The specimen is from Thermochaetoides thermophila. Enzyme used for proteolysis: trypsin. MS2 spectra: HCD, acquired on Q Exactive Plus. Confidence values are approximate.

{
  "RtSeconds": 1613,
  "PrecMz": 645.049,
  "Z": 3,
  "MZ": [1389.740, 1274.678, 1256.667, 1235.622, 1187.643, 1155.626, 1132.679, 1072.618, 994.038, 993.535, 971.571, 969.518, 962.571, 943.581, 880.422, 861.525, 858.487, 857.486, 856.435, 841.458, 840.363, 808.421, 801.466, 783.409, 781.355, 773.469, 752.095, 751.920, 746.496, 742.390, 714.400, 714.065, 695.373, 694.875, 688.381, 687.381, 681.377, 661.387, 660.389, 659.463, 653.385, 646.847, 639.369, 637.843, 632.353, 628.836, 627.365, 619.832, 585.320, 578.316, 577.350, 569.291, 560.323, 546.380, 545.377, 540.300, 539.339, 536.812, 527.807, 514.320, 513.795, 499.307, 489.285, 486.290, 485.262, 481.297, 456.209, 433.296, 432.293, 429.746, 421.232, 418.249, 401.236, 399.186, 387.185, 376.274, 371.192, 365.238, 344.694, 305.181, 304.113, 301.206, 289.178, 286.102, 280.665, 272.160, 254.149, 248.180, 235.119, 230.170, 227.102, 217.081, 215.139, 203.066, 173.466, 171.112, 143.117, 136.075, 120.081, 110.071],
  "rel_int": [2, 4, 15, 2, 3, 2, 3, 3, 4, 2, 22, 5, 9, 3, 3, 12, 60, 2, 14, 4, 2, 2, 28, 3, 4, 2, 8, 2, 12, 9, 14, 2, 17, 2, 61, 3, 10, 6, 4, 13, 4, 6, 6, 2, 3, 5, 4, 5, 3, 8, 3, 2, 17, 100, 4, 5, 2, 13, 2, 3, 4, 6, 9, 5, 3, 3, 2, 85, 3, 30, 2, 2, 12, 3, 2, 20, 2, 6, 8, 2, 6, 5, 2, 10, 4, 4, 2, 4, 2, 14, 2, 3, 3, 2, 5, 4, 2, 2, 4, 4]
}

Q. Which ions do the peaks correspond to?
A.
y1 +K(tmt)	376.274
y2 +G	433.296
y3 +I	546.380
y4 +I	659.463
y5 +S	746.496
y6 +D	861.525
y7 +T	962.571
y9 +GL	1132.679
b2 +(tmt)-ST	418.249
b3 +A	489.285
b4 +A	560.323
b5 +Q	688.381
b6 +L	801.466
b7 +G	858.487
b8 +L	971.571
b9 +T	1072.618
b10 +D	1187.643
b11 +S	1274.678
y5-NH3^2	365.238
b7-NH3	841.458
b11-H2O	1256.667
a5	660.389
a6	773.469
a8	943.581
prec-NH3^3	639.369
int(LG-CO)	143.117
int(LG)	171.112
int(DS)	203.066
int(LT)	215.139
int(TD)	217.081
int(GLT-H2O)	254.149
int(GLT)	272.160
int(TDS-H2O)	286.102
int(TDS)	304.113
int(GLTD)	387.185
whole tag	230.170

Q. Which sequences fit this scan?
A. (tmt)-STAAQLGLTDSIIGK(tmt) [near certain, 99%]

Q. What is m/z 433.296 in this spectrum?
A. The m/z 433.296 peak is y2, meaning the last 2 residues (GK), charge 1+.

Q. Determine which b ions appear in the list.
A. b2, b3, b4, b5, b6, b7, b8, b9, b10 and b11.

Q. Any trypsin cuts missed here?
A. Count: 0.